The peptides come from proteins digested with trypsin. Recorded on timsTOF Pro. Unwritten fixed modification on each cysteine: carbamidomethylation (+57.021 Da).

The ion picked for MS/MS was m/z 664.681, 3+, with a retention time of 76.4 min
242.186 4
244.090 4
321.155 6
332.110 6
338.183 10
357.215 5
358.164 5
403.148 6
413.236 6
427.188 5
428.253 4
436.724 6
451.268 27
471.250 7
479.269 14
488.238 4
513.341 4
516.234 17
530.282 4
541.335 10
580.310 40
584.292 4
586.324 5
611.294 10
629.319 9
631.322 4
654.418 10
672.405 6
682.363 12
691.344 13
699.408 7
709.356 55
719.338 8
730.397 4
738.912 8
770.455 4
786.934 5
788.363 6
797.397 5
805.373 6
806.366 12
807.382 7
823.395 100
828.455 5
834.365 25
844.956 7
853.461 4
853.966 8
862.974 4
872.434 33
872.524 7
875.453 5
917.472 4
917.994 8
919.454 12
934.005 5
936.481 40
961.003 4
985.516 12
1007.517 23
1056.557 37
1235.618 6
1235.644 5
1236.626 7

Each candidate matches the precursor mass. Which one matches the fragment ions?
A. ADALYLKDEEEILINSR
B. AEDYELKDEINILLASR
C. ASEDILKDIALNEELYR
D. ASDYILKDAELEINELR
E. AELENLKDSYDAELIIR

Answer: C (ASEDILKDIALNEELYR).

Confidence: 0.99
Explained peaks:
242.186: internal LK
321.155: y2-17
332.110: internal SED
338.183: y2
357.215: internal LKD
358.164: internal EDI
403.148: b4
428.253: internal KDIA
436.724: b8(2+)
451.268: y3
471.250: internal EDIL
488.238: a5
516.234: b5
580.310: y4
611.294: b6-18
629.319: b6
682.363: y11(2+)
691.344: y5-18
709.356: y5
730.397: y12-17(2+)
738.912: y12(2+)
786.934: y13-17(2+)
805.373: y6-18
806.366: y6-17
823.395: y6
872.434: b8
917.472: y15(2+)
919.454: y7-17
936.481: y7
961.003: y16(2+)
985.516: b9
1007.517: y8
1056.557: b10
1235.618: y10
1236.626: y10 iso1